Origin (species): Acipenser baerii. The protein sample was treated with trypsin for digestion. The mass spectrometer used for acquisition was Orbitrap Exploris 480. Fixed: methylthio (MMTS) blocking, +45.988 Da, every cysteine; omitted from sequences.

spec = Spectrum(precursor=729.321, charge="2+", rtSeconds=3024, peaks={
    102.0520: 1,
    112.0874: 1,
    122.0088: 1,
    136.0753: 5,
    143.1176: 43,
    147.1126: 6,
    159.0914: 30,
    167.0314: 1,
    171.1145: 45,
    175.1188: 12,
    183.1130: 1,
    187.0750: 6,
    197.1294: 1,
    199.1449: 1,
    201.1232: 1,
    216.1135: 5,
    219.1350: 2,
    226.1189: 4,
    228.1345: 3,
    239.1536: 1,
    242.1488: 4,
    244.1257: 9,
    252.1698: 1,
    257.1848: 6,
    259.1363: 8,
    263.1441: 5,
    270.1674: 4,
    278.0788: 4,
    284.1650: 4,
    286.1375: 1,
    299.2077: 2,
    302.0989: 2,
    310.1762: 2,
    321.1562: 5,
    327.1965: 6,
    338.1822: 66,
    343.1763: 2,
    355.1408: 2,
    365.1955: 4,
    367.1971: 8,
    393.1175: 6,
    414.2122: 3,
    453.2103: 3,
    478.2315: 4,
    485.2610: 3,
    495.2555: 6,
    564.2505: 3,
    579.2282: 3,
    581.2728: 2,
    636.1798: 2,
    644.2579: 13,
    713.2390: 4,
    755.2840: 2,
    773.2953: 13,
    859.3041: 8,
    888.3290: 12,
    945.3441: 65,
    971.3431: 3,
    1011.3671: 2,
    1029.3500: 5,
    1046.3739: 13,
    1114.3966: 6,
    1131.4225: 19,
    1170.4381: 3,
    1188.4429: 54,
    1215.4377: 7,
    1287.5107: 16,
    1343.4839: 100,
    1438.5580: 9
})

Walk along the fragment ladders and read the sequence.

Precursor neutral mass is 1456.627 Da (m/z 729.321, charge state 2+).

y ions in order from the C-terminus, measured from water plus a proton (19.018):
y1 147.1126: +128.0948 = K
y2 310.1762: +163.0636 = Y
y3 367.1971: +57.0209 = G
y4 495.2555: +128.0584 = Q
y5 644.2579: +149.0024 = C(+45.99)
y6 773.2953: +129.0374 = E
y7 888.3290: +115.0337 = D
y8 945.3441: +57.0151 = G
y9 1131.4225: +186.0784 = W
y10 1188.4429: +57.0204 = G
y11 1287.5107: +99.0678 = V
From the final y ion to the whole peptide (MH+): 170.12 = maybe A + V, or G + L/I; order not shown

That gives [gap 170.12]VGWGDECQGYK; these steps do not settle the rest.

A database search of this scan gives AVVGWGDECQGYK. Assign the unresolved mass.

Gap 170.12 -> AV (170.106)
Its calculated mass is 1456.612 Da, and the precursor gives 1456.627.

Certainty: high
Identified fragments:
147.1126,y(1)
310.1762,y(2)
367.1971,y(3)
495.2555,y(4)
644.2579,y(5)
773.2953,y(6)
888.3290,y(7)
945.3441,y(8)
1131.4225,y(9)
1188.4429,y(10)
1287.5107,y(11)
171.1145,b(2)
478.2315,y(4)-NH3
755.2840,y(6)-H2O
1114.3966,y(9)-NH3
1170.4381,y(10)-H2O
252.1698,b(3)-H2O
143.1176,a(2)
199.1449,int(VV)
302.0989,int(GDE)
343.1763,int(VGW)
136.0753,imm. Y
159.0914,imm. W